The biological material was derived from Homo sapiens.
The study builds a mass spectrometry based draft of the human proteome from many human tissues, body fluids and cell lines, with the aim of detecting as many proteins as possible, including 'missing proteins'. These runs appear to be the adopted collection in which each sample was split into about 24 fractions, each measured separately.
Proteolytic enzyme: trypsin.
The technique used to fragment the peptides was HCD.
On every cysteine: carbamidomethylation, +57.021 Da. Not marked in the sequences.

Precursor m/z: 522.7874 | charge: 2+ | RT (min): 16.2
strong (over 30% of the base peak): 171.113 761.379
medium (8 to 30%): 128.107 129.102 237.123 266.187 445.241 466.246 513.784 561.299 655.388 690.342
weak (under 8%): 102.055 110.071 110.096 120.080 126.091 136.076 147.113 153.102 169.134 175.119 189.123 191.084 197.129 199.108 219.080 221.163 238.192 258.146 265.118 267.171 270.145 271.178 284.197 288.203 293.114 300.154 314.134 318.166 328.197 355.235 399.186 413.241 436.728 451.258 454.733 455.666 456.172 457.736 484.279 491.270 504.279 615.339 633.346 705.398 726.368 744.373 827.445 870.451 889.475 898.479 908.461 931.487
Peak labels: 175.119 is y1; 288.203 is y2; 504.279 is y4; 561.299 is y5; 690.342 is y6; 761.379 is y7; 889.475 is y8; 445.241 is y8++; 284.197 is b2; 355.235 is b3; 484.279 is b4; 870.451 is b8; 271.178 is y2-NH3; 436.728 is y8-NH3++; 266.187 is b2-H2O; 267.171 is b2-NH3; 128.107 is a1; 513.784 is precursor-H2O++; 102.055 is imm E
Possible identities:
#1 [Acetyl]-LKAEGSEIR | 0.99
Formula: C44H77N13O16 | Precursor mass error: -0.8 ppm | Backbone bonds with an ion: 7 of 8 | Order taken from the database: S6-E7